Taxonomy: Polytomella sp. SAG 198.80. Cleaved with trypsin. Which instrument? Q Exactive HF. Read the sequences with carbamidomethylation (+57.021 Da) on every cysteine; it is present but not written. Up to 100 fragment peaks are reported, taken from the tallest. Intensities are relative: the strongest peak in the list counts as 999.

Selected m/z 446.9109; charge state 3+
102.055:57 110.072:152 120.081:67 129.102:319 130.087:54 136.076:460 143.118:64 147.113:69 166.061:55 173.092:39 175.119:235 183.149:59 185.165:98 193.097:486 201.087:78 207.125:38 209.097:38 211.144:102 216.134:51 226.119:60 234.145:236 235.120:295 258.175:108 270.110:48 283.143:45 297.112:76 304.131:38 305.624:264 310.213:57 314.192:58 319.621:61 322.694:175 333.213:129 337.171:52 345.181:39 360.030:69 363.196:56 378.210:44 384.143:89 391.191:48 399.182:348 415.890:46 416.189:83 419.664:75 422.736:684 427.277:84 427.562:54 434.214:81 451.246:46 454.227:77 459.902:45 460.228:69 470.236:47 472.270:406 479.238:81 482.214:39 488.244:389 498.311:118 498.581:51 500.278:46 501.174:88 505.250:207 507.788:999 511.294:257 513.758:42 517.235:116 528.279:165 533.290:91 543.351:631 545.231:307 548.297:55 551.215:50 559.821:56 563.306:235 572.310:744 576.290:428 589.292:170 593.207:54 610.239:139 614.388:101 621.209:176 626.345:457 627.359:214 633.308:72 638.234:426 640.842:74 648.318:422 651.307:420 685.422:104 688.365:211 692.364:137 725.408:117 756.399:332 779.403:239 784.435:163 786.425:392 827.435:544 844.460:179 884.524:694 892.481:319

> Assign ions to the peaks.
147.113 (y1 +K), 234.145 (y2 +S), 333.213 (y3 +V), 543.351 (y5 +PL), 614.388 (y6 +A), 685.422 (y7 +A), 884.524 (y9 +AQ), 511.294 (y10²⁺ +H), 559.821 (y11²⁺ +P), 129.102 (y1-H2O), 130.087 (y1-NH3), 216.134 (y2-H2O), 193.097 (a2), 110.072 (imm(H)), 136.076 (imm(Y))

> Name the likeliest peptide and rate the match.
GYPHAQAAPLVSK
Probability correct: 99%

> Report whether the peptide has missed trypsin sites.
No, none.

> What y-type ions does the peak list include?
y1, y2, y3, y5, y6, y7, y9, y10 and y11.

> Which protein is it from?
Long-chain-fatty-acid--CoA ligase (PPAR00522_LOCUS1212, A0A7S0UJY6, Polytomella parva), residues 362 to 374.

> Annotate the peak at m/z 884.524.
Identity of m/z 884.524: y9 - the last 9 residues (AQAAPLVSK), charge 1+.